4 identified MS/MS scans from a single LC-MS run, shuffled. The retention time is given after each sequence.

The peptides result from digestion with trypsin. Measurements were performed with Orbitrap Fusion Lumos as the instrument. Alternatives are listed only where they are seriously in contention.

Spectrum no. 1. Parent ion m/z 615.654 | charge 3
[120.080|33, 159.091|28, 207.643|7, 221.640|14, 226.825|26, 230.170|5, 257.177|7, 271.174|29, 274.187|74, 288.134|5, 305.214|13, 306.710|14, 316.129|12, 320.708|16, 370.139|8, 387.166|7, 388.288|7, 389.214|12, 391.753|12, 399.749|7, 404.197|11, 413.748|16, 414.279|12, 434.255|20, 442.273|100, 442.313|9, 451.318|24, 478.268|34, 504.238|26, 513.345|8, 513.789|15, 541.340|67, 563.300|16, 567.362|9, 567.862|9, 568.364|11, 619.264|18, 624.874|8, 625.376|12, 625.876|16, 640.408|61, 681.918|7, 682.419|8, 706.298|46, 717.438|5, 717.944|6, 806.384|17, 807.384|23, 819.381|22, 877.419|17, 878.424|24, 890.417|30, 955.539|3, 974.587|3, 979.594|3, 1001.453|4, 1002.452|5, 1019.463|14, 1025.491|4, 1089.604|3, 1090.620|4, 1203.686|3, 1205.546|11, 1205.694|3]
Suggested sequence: (tmtpro)-HVVWEALSN(deam)DDVR
Confidence in the match: 0.99
Peak assignments: 274.19 y2 | 389.21 y3 | 504.24 y4 | 619.26 y5 | 706.30 y6 | 819.38 y7 | 890.42 y8 | 1019.46 y9 | 1205.55 y10 | 442.27 b1 | 221.64 b1++ | 541.34 b2 | 271.17 b2++ | 640.41 b3 | 320.71 b3++ | 413.75 b4++ | 955.54 b5 | 478.27 b5++ | 513.79 b6++ | 1001.45 y9-H2O | 414.28 a1 | 513.35 a2 | 288.13 internal WE-CO | 316.13 internal WE | 387.17 internal WEA | 159.09 W immonium | 305.21 tag ion | 1002.45 y9-H2O 13C
Elution time: 64.8 minutes

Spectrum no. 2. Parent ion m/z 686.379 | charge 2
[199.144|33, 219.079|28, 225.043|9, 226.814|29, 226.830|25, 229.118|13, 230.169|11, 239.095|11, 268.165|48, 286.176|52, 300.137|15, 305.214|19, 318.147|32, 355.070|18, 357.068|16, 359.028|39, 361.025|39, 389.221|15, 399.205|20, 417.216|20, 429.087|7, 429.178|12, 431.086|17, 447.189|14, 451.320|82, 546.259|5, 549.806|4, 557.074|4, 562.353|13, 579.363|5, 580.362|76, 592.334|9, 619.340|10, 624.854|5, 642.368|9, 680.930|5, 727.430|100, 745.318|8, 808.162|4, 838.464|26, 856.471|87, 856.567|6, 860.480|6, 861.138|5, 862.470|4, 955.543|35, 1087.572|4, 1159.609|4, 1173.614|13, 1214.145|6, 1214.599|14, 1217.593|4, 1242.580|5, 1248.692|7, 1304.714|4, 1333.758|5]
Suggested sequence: VVSMVEFEK(tmtpro)
Confidence in the match: 0.99
Peak assignments: 451.32 y1 | 580.36 y2 | 727.43 y3 | 856.47 y4 | 955.54 y5 | 1173.61 y7 | 199.14 b2 | 286.18 b3 | 417.22 b4 | 562.35 y2-H2O | 838.46 y4-H2O | 268.17 b3-H2O | 399.21 b4-H2O | 389.22 a4 | 219.08 internal SM | 229.12 internal VE | 300.14 internal VSM-H2O | 318.15 internal VSM | 447.19 internal SMVE | 305.21 tag ion
Elution time: 65.6 minutes

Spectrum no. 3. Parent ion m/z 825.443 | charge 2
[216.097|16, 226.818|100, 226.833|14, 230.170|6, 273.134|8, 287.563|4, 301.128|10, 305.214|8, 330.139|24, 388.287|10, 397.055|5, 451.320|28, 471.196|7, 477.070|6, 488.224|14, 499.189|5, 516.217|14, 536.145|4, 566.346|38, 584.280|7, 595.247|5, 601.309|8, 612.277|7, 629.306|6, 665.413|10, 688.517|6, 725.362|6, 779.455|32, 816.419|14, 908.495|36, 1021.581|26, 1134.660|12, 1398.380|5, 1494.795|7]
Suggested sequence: TNNWLLENVDK(tmtpro)
Confidence in the match: 0.99
Peak assignments: 451.32 y1 | 566.35 y2 | 665.41 y3 | 779.46 y4 | 908.50 y5 | 1021.58 y6 | 1134.66 y7 | 216.10 b2 | 330.14 b3 | 516.22 b4 | 629.31 b5 | 499.19 b4-NH3 | 612.28 b5-NH3 | 725.36 b6-NH3 | 488.22 a4 | 601.31 a5 | 273.13 internal NW-CO | 301.13 internal NW | 305.21 tag ion
Elution time: 72.5 minutes

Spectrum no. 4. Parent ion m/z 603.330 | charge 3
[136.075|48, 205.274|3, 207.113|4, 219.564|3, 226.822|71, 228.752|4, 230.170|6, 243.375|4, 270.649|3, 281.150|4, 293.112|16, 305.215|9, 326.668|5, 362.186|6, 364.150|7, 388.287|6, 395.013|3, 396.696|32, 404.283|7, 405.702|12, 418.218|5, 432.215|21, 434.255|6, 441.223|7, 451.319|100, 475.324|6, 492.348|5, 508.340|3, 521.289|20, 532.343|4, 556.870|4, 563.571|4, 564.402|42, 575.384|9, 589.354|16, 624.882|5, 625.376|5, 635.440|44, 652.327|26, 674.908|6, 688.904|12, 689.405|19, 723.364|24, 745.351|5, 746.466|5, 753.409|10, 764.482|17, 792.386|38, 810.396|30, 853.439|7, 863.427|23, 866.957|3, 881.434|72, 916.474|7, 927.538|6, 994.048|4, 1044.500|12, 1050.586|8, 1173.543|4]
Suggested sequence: (tmtpro)-Q(deam)SMASAYEAIK(tmtpro)
Confidence in the match: 0.99
Peak assignments: 451.32 y1 | 564.40 y2 | 635.44 y3 | 764.48 y4 | 927.54 y5 | 434.26 b1 | 521.29 b2 | 652.33 b3 | 723.36 b4 | 810.40 b5 | 881.43 b6 | 1044.50 b7 | 1173.54 b8 | 746.47 y4-H2O | 792.39 b5-H2O | 863.43 b6-H2O | 853.44 a6 | 293.11 internal YE | 364.15 internal AYE | 136.08 Y immonium | 305.22 tag ion
Elution time: 66.5 minutes